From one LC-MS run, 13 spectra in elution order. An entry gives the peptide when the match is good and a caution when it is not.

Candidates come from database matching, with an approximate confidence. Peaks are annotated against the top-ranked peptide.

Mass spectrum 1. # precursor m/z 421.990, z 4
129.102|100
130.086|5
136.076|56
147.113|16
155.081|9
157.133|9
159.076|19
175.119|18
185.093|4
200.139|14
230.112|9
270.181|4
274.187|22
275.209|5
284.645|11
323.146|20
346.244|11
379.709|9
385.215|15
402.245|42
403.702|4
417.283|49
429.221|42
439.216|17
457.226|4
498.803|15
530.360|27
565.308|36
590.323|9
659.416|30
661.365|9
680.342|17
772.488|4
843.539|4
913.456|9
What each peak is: [(129.102, "y1-18"), (130.086, "y1-17"), (147.113, "y1"), (159.076, "b2"), (230.112, "int TGA"), (275.209, "y2"), (346.244, "y3"), (417.283, "y4"), (429.221, "b4"), (457.226, "b10(2+)"), (530.360, "y5"), (659.416, "y6"), (772.488, "y7"), (843.539, "y8"), (913.456, "b10")]
Call: TGRNPSTGAAIEIAAKK
Estimated probability: 0.99
Share of listed intensity explained: 49%

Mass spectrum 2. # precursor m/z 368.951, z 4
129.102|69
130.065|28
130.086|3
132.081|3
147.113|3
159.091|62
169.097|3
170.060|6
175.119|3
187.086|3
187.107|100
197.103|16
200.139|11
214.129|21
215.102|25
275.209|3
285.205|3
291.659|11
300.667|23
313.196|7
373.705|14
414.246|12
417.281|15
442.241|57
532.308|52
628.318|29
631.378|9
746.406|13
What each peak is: [(129.102, "y1-18"), (130.086, "y1-17"), (147.113, "y1"), (159.091, "Imm-W"), (187.107, "int VD-28"), (197.103, "b2-17"), (200.139, "int AK"), (214.129, "b2"), (215.102, "int VD"), (275.209, "y2"), (285.205, "a3"), (313.196, "b3"), (373.705, "y7(2+)"), (414.246, "a4"), (417.281, "y4"), (442.241, "b4"), (532.308, "y5"), (628.318, "b5"), (631.378, "y6"), (746.406, "y7")]
Call: GRVEWVDVDAAKK
Estimated probability: 0.99
Share of listed intensity explained: 87%

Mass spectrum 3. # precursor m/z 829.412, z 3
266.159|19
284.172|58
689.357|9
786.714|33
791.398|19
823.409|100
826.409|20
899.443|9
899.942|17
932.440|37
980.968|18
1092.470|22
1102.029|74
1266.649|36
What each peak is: [(266.159, "y2-18"), (284.172, "y2"), (689.357, "y5"), (823.409, "prec-18(3+)"), (826.409, "y6"), (899.443, "b16(2+)"), (899.942, "b16(2+) M+1"), (932.440, "b8"), (980.968, "b17(2+)"), (1092.470, "b9"), (1102.029, "b19(2+)"), (1266.649, "y11")]
Call: DLVRDEGFC(+57.02)KGGVNIHYLEHK
Estimated probability: 0.90
Share of listed intensity explained: 89%

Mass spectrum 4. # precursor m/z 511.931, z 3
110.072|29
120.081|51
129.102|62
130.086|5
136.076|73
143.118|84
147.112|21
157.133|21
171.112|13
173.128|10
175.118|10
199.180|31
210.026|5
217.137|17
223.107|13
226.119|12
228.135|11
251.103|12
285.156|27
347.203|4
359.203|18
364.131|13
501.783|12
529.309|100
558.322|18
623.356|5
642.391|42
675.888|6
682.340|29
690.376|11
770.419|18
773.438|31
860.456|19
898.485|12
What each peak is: [(110.072, "Imm-H"), (120.081, "Imm-F"), (136.076, "Imm-Y"), (143.118, "a2"), (171.112, "b2"), (175.118, "y1"), (347.203, "y3"), (623.356, "y5"), (682.340, "y11(2+)"), (770.419, "y6"), (898.485, "y7")]
Call: GLVDNHQFYLATR
Estimated probability: 0.50
Other candidates: GIVDNHQFYLATR 0.50

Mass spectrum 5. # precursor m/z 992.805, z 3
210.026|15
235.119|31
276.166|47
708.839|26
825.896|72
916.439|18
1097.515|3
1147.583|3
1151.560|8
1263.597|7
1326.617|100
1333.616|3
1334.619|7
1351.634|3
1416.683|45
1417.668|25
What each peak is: [(235.119, "int PH"), (276.166, "y2"), (708.839, "y13(2+)"), (825.896, "y15(2+)"), (916.439, "y24(3+)"), (1147.583, "y10"), (1326.617, "b12"), (1416.683, "y13")]
Call: SAAPPYSPHRFDPHPGDNLGLMVEDTR
Estimated probability: 0.60

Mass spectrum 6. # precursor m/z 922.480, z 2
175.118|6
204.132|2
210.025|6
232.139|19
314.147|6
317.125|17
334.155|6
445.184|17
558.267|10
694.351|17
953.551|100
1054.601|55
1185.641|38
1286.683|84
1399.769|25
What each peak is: [(175.118, "y1"), (314.147, "int GQQ"), (317.125, "b3"), (445.184, "b4"), (558.267, "b5"), (953.551, "y8"), (1054.601, "y9"), (1185.641, "y10"), (1286.683, "y11"), (1399.769, "y12")]
Call: MGQQLTMTPQLQQAIR
Estimated probability: 0.90
Share of listed intensity explained: 88%

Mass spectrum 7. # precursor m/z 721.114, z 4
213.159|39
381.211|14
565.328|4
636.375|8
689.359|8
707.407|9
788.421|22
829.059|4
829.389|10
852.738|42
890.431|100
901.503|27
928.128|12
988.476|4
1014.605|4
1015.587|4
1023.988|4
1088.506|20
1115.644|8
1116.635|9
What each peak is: [(213.159, "b2"), (381.211, "y3"), (565.328, "y5"), (636.375, "y6"), (707.407, "y7"), (829.059, "y23(3+)"), (829.389, "y23(3+) M+1"), (852.738, "y24(3+)"), (890.431, "y25(3+)"), (928.128, "y26(3+)"), (988.476, "b18(2+)"), (1023.988, "b19(2+)")]
Call: VLLAEAYREAEETRGDGDAQAAAIYAK
Estimated probability: 0.90
Share of listed intensity explained: 71%

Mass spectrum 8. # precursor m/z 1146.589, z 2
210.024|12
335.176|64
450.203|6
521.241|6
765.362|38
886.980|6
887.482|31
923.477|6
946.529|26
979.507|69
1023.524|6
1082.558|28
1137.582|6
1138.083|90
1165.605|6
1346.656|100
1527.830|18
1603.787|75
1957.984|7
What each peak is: [(335.176, "y3"), (450.203, "y4"), (521.241, "y5"), (765.362, "y7"), (923.477, "y17(2+)"), (946.529, "b9"), (979.507, "b18(2+)"), (1023.524, "y19(2+)"), (1137.582, "prec-18(2+)"), (1138.083, "prec-17(2+)"), (1346.656, "y12"), (1527.830, "b14"), (1603.787, "y15"), (1957.984, "b18")]
Call: VFSINKGSIPVRNDMLADMGK
Estimated probability: 0.90
Share of listed intensity explained: 86%

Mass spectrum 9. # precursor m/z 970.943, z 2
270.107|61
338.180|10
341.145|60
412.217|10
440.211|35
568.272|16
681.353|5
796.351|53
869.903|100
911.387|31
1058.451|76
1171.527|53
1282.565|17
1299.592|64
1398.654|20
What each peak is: [(270.107, "int PGD"), (338.180, "y2"), (341.145, "int APGD"), (440.211, "int PGDAV"), (568.272, "int PGDAVQ"), (796.351, "y7"), (869.903, "y16(2+)"), (911.387, "y8"), (1058.451, "y9"), (1171.527, "y10"), (1282.565, "y11-17"), (1299.592, "y11"), (1398.654, "y12")]
Call: MAPGDAVQLFDGSGQEYR
Estimated probability: 0.90
Share of listed intensity explained: 98%

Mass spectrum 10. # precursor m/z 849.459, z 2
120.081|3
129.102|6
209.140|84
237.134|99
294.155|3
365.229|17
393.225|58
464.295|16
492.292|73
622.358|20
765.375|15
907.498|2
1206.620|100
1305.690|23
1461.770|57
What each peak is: [(120.081, "Imm-F"), (129.102, "y1-18"), (209.140, "a2"), (237.134, "b2"), (294.155, "b3"), (365.229, "a4"), (393.225, "b4"), (464.295, "a5"), (492.292, "b5"), (622.358, "y6"), (907.498, "y9"), (1206.620, "y12"), (1305.690, "y13"), (1461.770, "y15")]
Call: HVGVVPAMGIDGLSAFK
Estimated probability: 0.90
Share of listed intensity explained: 97%

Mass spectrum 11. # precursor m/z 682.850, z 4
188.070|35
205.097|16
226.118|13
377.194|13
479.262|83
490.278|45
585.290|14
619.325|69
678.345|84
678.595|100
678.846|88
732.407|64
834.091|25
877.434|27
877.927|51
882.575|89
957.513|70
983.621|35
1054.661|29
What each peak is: [(226.118, "int PQ"), (377.194, "y3"), (479.262, "y8(2+)"), (490.278, "y4"), (585.290, "y10-17(2+)"), (619.325, "y5"), (678.345, "prec-18(4+)"), (678.595, "prec-17(4+)"), (678.846, "prec-17(4+) M+1"), (732.407, "y6"), (877.434, "b15-18(2+)"), (877.927, "b15-17(2+)"), (957.513, "y8")]
Call: QTC(+57.02)DEVLRELGIKNDPQLELAMR
Estimated probability: 0.60

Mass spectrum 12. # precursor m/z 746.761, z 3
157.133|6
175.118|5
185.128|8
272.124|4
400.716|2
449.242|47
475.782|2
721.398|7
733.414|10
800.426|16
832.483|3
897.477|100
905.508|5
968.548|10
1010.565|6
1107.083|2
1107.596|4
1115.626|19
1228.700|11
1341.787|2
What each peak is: [(157.133, "int AL-28"), (175.118, "y1"), (185.128, "int AL"), (400.716, "y7(2+)"), (449.242, "y8(2+)"), (475.782, "b9-18(2+)"), (800.426, "y7"), (897.477, "y8"), (968.548, "b9"), (1010.565, "y9"), (1115.626, "b10"), (1228.700, "b11"), (1341.787, "b12")]
Call: KLMPQALSVFILPPSQEALR
Estimated probability: 0.90
Share of listed intensity explained: 87%

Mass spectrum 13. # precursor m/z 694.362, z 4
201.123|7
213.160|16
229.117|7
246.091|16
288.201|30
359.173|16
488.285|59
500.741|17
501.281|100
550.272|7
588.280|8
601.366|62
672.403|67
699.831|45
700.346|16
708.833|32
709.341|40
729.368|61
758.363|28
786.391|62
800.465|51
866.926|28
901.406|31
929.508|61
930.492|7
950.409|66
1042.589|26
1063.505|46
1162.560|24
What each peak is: [(201.123, "int TV"), (288.201, "y2"), (488.285, "y4"), (500.741, "b9-18(2+)"), (550.272, "b10-18(2+)"), (601.366, "y5"), (672.403, "y6"), (708.833, "b13-18(2+)"), (709.341, "b13-17(2+)"), (758.363, "b14-18(2+)"), (786.391, "b7"), (800.465, "y7"), (866.926, "b16(2+)"), (929.508, "y8"), (1042.589, "y9")]
Call: LQHHAAQMTVDTTVQALEQALAELR
Estimated probability: 0.90
Share of listed intensity explained: 56%

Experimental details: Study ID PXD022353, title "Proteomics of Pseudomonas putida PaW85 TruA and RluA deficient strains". organism=Pseudomonas putida KT2440. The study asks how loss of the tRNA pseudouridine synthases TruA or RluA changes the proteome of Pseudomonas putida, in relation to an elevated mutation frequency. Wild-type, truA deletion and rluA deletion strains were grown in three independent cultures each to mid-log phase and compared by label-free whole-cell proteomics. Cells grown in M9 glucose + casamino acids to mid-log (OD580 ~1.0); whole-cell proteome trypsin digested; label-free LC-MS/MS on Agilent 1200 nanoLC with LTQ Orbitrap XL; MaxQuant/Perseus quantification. Sample details: strain: PaW85 (KT2440 isogenic); material: whole cells; genotype: rluA deletion; medium: M9 glucose + casamino acids; time: mid-log phase. The protease used was trypsin. Data acquired on LTQ Orbitrap XL.